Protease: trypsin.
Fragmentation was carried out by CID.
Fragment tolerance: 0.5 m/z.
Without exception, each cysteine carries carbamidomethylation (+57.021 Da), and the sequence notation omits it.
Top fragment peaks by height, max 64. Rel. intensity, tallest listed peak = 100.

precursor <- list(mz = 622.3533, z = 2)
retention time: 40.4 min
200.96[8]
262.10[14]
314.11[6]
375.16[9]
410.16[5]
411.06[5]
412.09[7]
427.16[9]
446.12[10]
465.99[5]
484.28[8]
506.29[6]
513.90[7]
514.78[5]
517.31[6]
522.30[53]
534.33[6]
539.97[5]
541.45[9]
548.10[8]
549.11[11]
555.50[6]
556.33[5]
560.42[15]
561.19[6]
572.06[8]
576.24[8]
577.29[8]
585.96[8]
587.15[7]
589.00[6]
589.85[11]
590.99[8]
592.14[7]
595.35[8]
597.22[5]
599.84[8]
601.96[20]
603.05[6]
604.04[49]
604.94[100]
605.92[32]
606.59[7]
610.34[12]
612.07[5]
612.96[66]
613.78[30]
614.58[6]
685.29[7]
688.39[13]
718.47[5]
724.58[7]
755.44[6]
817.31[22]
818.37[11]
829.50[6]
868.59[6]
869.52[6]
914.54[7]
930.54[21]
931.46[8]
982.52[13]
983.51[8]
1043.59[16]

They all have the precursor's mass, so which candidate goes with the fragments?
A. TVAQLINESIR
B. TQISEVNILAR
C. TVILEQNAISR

Option C: TVILEQNAISR.

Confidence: 99%
Fragment assignments:
p-H2O++	612.96
y9++	522.30
y7	817.31
y8	930.54
y9	1043.59
y5	560.42
y2	262.10
b9	982.52
y6	688.39
y7 isotope	818.37
y4	446.12
y3	375.16
b4	427.16
b2	200.96
y8 isotope	931.46
b9 isotope	983.51
y10++	572.06
b3	314.11